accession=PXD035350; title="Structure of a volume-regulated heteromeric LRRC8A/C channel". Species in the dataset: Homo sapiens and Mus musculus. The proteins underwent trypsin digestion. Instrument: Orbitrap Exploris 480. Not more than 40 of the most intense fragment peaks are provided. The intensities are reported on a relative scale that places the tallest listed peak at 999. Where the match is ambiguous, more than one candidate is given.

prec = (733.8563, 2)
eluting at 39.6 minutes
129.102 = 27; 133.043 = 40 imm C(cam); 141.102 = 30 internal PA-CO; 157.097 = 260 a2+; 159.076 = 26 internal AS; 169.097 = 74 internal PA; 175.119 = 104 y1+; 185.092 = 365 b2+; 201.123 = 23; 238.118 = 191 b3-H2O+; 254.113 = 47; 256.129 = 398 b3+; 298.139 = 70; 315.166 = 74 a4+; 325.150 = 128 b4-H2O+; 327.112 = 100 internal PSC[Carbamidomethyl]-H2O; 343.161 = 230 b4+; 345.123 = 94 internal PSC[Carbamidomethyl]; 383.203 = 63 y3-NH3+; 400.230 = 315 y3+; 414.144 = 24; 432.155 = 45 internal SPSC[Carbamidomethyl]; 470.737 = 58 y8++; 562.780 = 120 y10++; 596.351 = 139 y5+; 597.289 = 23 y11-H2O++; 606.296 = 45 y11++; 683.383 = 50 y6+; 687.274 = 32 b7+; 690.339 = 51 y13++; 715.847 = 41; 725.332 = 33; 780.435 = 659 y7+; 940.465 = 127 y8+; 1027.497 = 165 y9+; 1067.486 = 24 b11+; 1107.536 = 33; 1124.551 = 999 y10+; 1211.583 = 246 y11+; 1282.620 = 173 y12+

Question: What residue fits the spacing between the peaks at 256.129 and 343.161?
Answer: Gap of 87.032 observed, consistent with residue mass 87.032 for serine (S).

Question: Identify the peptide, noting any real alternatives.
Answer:
1. SPASPSC[Carbamidomethyl]PSPVPQR (prob. 99%)

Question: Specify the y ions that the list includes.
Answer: y1, y3, y5, y6, y7, y8, y9, y10, y11, y12 and y13.

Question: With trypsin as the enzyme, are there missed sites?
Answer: No site was missed.

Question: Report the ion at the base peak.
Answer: m/z 1124.551 is assigned as y10+, that is, the last 10 residues (PSCPSPVPQR), charge 1+.